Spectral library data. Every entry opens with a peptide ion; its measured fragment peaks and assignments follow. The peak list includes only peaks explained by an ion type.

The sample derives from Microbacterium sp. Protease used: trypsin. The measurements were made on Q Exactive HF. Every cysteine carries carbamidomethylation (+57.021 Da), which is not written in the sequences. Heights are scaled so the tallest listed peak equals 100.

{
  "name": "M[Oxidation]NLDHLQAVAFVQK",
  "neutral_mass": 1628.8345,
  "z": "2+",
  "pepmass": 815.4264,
  "peak_list": [[120.081,100,"Imm-F"],[129.103,53,"y1-18"],[130.087,26,"y1-17"],[147.113,52,"y1"],[228.134,13,"internal-NL"],[242.149,54,"internal-LQ"],[257.162,25,"y2-18"],[258.143,77,"y2-17"],[262.086,15,"b2"],[275.172,25,"y2"],[374.239,16,"y3"],[375.169,15,"b3"],[592.344,24,"y5"],[868.409,15,"b7"],[939.445,23,"b8"],[1038.511,14,"b9"],[1045.547,19,"b10-64"],[1109.535,39,"b10"],[1192.610,15,"b11-64"]]
}
Conf.: 99%